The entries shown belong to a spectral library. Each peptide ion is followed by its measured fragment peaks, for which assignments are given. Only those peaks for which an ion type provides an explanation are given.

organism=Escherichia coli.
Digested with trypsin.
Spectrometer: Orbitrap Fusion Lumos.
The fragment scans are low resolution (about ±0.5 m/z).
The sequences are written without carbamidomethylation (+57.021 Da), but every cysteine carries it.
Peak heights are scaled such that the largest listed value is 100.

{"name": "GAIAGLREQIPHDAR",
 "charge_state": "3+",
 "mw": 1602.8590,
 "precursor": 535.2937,
 "data": [[157.12,12.35,"y1-H2O or b4++"],[175.11,14.25,"y1"],[242.14,19.23,"b3"],[246.18,95.31,"y2"],[298.24,13.40,"y5++"],[361.12,9.11,"y3"],[481.25,4.13,"y4-NH3"],[498.23,11.21,"y4"],[561.36,2.51,"y9++"],[578.24,5.57,"y5-NH3"],[579.14,2.19,"y5-NH3 13C"],[595.25,53.81,"y5"],[596.31,16.32,"y5 13C"],[646.31,27.59,"y11++"],[708.31,4.17,"y6"],[709.40,2.05,"y6 13C"],[738.88,13.26,"y13++"],[768.31,15.66,"b8"],[896.45,14.25,"b9"],[897.42,5.94,"b9 13C"],[965.45,5.75,"y8"],[966.36,2.02,"y8 13C"],[1009.52,4.09,"b10"],[1010.62,2.08,"b10 13C"],[1362.76,100.00,"y12"]]}
Estimated confidence: 99%

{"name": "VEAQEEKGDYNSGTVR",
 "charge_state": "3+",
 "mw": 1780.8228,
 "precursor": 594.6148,
 "data": [[158.07,7.62,"y1-NH3"],[175.11,28.98,"y1"],[201.10,68.21,"a2"],[229.11,38.79,"b2"],[274.22,5.62,"y2"],[375.19,5.79,"y3"],[432.36,18.30,"y4"],[436.10,28.78,"b8++"],[501.33,5.43,"y5-H2O"],[519.22,29.47,"y5"],[520.29,12.01,"y5 13C"],[548.71,13.27,"y10++"],[633.32,17.18,"y6"],[634.23,9.41,"y6 13C"],[777.35,7.59,"y14++"],[779.37,5.58,"y7-NH3"],[796.37,29.52,"y7"],[911.39,13.61,"y8"],[912.38,4.95,"y8 13C"],[951.39,6.51,"y9-NH3"],[968.41,100.00,"y9"],[1096.58,26.27,"y10"],[1097.49,11.36,"y10 13C"],[1225.58,10.74,"y11"],[1226.59,6.34,"y11 13C"],[1354.56,7.49,"y12"]]}
Estimated confidence: 99%

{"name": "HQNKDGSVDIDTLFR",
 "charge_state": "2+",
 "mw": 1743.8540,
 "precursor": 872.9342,
 "data": [[157.16,5.88,"y1-H2O"],[158.07,11.05,"y1-NH3"],[175.11,46.51,"y1"],[248.15,16.14,"b2-H2O"],[249.11,43.70,"b2-NH3"],[266.14,26.81,"b2"],[305.17,21.20,"y2-NH3"],[322.15,15.49,"y2"],[362.18,13.37,"b3-H2O"],[380.12,6.67,"b3"],[418.15,5.55,"y3-NH3"],[435.31,7.23,"y3"],[519.35,5.44,"y4-NH3"],[536.32,100.00,"y4"],[623.36,10.03,"b5"],[634.29,8.44,"y5-NH3"],[764.33,36.65,"y6"],[765.37,11.47,"y6 13C"],[879.43,8.11,"y7"],[880.38,4.11,"y7 13C"],[978.61,6.26,"y8"],[1065.41,4.70,"y9"],[1104.50,9.02,"y10-H2O"],[1122.47,31.15,"y10"],[1123.52,16.02,"y10 13C"],[1237.52,19.20,"y11"],[1365.61,5.77,"y12"],[1366.65,4.72,"y12 13C"],[1479.58,7.03,"y13"],[1480.61,4.64,"y13 13C"]]}
Estimated confidence: 99%